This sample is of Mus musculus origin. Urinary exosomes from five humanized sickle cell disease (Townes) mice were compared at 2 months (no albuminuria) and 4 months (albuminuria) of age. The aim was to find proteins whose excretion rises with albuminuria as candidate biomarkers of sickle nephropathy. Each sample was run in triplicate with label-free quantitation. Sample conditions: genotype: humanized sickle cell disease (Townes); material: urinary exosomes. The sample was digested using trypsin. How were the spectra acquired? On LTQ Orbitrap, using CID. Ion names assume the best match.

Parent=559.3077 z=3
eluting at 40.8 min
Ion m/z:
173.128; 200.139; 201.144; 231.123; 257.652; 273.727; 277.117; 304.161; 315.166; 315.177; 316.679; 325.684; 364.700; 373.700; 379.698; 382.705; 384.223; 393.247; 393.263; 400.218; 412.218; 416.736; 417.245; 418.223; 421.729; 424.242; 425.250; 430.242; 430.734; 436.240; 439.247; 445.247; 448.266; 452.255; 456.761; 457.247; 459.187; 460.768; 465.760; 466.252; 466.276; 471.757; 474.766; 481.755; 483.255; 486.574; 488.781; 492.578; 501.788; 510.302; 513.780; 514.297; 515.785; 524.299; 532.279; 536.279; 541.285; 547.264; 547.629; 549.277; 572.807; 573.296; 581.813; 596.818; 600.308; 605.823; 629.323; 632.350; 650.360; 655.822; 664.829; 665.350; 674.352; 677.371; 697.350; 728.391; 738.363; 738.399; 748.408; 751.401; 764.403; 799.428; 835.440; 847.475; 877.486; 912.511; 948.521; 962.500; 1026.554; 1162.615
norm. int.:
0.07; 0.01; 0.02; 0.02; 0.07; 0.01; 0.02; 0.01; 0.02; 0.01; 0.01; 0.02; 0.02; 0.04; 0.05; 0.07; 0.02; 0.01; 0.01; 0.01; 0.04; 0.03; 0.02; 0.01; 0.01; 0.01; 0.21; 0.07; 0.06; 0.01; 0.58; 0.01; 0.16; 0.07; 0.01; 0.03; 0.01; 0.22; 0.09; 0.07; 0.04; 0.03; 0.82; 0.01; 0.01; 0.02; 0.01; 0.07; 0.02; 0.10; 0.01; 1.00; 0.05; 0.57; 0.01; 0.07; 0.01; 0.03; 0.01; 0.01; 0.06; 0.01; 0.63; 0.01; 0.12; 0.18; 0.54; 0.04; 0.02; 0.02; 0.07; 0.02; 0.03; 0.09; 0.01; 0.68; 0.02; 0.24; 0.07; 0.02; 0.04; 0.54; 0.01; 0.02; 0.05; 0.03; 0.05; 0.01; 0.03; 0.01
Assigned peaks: a2 at 173.128, y4^2 at 257.652, y2 at 304.161, y5^2 at 315.166, b6-H2O^2 at 316.679, b6^2 at 325.684, y6^2 at 364.700, b7-H2O^2 at 373.700, b7^2 at 382.705, y7^2 at 400.218, internal-PSNI at 412.218, y3 at 417.245, b8-H2O^2 at 430.242, b8-NH3^2 at 430.734, b8^2 at 439.247, b4-H2O at 448.266, y8^2 at 456.761, b9-H2O^2 at 465.760, b9-NH3^2 at 466.252, b4 at 466.276, b9^2 at 474.766, internal-PSNIA at 483.255, y9^2 at 513.780, y4 at 514.297, b10-NH3^2 at 515.785, b10^2 at 524.299, b11-H2O^2 at 572.807, b11-NH3^2 at 573.296, b11^2 at 581.813, y11-H2O^2 at 596.818, y11^2 at 605.823, y5 at 629.323, b6-H2O at 632.350, b6 at 650.360, y12-H2O^2 at 665.350, y12^2 at 674.352, y6 at 728.391, y13^2 at 738.399, b14^2 at 751.401, b7 at 764.403, y7 at 799.428, b8 at 877.486, y8 at 912.511, b9 at 948.521, y9 at 1026.554, b11 at 1162.615
Ranking: {"SLKHPSNIAVDPIER": "secure"}
Modifications: none
Elemental formula: C73H122N22O23
Monoisotopic mass: 1674.9053 Da
Intensity explained: 81%
Cleavages seen: 12 of 14